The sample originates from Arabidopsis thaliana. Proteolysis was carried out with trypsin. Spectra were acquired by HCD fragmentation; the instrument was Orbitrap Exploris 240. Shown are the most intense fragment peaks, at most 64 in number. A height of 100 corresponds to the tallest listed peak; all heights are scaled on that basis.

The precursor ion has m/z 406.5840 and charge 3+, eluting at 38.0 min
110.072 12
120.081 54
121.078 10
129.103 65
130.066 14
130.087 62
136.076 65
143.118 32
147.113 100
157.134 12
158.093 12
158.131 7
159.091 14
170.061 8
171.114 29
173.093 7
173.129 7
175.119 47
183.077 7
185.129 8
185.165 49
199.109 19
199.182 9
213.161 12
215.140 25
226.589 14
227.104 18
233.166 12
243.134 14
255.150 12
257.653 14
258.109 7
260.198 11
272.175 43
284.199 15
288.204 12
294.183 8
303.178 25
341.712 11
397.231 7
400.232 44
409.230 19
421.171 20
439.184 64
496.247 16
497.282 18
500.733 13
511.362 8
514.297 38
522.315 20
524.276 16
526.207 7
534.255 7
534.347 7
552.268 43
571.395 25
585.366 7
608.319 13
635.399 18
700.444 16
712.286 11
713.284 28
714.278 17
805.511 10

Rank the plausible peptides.
VLEAGLLLHPR, 0.99

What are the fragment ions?
immonium H 110.072 | y1-NH3 158.093 | y1 175.119 | a2 185.165 | b2 213.161 | y2-NH3 255.150 | y2 272.175 | y3 409.230 | y4 522.315 | y5 635.399 | y7 805.511

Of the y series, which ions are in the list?
y1, y2, y3, y4, y5 and y7.

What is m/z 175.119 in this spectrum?
The ion y1 accounts for m/z 175.119: the last residue (R), charge 1+.

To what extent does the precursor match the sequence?
theoretical_mz=406.5837; error=+0.8 ppm.